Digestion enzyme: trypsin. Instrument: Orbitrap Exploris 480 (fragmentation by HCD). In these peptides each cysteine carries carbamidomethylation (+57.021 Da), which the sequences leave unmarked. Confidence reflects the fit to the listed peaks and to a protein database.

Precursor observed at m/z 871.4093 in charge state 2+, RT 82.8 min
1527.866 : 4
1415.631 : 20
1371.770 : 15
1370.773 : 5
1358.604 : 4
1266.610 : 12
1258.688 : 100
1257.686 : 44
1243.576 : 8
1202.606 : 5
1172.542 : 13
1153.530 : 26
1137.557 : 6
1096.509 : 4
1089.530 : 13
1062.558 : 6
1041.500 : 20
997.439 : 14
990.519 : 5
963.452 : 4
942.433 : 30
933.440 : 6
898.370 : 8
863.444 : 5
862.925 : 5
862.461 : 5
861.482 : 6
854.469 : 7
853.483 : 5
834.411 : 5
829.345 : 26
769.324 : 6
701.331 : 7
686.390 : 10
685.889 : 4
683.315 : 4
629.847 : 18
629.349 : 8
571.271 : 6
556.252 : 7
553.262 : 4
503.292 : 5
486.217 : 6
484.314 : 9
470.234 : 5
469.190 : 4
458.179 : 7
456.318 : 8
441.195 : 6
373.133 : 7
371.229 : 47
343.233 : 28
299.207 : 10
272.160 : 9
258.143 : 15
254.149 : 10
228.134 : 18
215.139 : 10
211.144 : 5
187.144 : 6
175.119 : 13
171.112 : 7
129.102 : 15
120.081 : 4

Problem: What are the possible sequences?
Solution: VAGVGDAMVLGTDYSMR
Conf.: 90%

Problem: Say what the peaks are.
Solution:
942.433  y8
829.345  y7
1041.500  y9
1415.631  y13
228.134  b3
175.119  y1
1172.542  y10
1243.576  y11
171.112  b2
701.331  b8
556.252  y4
1358.604  y12
683.315  b8-H2O
Probably co-isolated: ITGVIPVDLAVEQMKK [z=2] - b2 215.139, b3 272.160, b4 371.229, b5 484.314, y11 1257.686, y12 1370.773